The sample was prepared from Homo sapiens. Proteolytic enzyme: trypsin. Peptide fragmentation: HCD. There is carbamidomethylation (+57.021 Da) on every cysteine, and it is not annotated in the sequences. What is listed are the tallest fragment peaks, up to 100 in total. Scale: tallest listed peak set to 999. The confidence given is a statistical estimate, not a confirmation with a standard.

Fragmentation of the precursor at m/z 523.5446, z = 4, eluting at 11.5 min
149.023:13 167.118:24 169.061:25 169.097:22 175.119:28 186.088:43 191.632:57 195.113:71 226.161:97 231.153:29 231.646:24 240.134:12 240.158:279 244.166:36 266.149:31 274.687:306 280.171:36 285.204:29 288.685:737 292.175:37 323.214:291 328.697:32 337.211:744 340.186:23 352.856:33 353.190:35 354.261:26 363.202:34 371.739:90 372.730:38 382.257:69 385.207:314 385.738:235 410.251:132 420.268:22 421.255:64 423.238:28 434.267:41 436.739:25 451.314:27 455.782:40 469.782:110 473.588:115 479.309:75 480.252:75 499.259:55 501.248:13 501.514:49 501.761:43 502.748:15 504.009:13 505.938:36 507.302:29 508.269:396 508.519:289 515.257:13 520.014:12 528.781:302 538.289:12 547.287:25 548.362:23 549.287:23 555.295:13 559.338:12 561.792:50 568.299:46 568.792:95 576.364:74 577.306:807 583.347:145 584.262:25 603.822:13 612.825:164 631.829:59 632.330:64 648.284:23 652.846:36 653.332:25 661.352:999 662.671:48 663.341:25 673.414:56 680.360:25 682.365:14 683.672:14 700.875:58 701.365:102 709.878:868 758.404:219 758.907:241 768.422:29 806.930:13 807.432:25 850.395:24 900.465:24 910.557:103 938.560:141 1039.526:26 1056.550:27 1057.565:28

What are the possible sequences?
1. RKPPPPPPAPPSTSAPGR[+14.0157]GGR	very likely, 95%

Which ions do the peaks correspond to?
167.118,internal PP-CO
169.097,internal PA
175.119,y(1)
191.632,b(3)++
195.113,internal PP
231.153,b(4)-H2O++
231.646,b(4)-NH3++
240.158,b(4)++
266.149,internal PPA
280.171,b(5)-NH3++
285.204,b(2)
288.685,b(5)++
328.697,b(6)-NH3++
337.211,b(6)++
352.856,y(11)+++
353.190,y(11)+++ M+1
354.261,a(3)
363.202,internal PPPA
382.257,b(3)
385.207,y(12)+++
385.738,b(7)++
434.267,b(8)++
436.739,y(9)++
451.314,a(4)
469.782,b(9)++
473.588,y(15)+++
479.309,b(4)
480.252,y(10)++
505.938,y(16)+++
528.781,y(11)++
538.289,y(17)+++
547.287,internal PPAPPS
559.338,b(5)-NH3
568.299,y(12)-H2O++
568.792,y(12)-NH3++
576.364,b(5)
577.306,y(12)++
603.822,y(13)-H2O++
612.825,y(13)++
661.352,y(14)++
673.414,b(6)
700.875,y(15)-H2O++
701.365,y(15)-NH3++
709.878,y(15)++
758.404,y(16)++
758.907,y(16)++ M+1
806.930,y(17)++
807.432,y(17)++ M+1
910.557,a(9)
938.560,b(9)
1039.526,y(11)-NH3
1056.550,y(11)

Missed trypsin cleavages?
It contains 1, located after R1.

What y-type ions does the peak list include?
y1, y9, y10, y11, y12, y13, y14, y15, y16 and y17.

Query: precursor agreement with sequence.
Using the theoretical m/z of 523.5447, one obtains an error of -0.2 ppm.